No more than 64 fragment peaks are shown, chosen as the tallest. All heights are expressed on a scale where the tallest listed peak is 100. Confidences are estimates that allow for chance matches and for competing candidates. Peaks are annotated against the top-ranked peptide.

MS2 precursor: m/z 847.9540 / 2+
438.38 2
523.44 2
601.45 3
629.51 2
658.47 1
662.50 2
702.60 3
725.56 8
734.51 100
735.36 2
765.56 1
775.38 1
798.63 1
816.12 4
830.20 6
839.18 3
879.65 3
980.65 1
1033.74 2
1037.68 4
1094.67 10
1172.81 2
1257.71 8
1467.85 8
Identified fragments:
- 438.38: b(4)
- 523.44: y(2)
- 601.45: b(5)
- 629.51: y(9)^2
- 658.47: b(6)
- 725.56: y(11)-18^2
- 734.51: y(11)^2
- 765.56: y(4)
- 839.18: parent-18^2
- 879.65: y(5)
- 980.65: y(6)
- 1037.68: y(7)
- 1094.67: y(8)
- 1257.71: y(9)
- 1467.85: y(11)
Call: VQPIYGGTNEIM[Oxidation]K[TMT6plex]
Confidence in the match: 99%
Chemical formula: C72[13C]4H124N17[15N]O23S; Calculated mass: 1693.8912 Da; Mass error: +1.3 ppm; Intensity explained: 87%; Bond coverage: 8 of 12; Order not fixed by the main ion series: V1-Q2, P3-I4, E10-I11, M12-K13

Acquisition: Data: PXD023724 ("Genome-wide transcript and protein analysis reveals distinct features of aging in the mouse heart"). The sample derives from Mus musculus. Sample conditions: strain: Diversity Outbred; material: heart; mixed in run: 10 mice of ages 6, 12 and 18 months, both sexes. enzyme=trypsin. MS2 spectra: CID, acquired on Orbitrap Fusion. The fragment scans are low resolution (about ±0.5 m/z).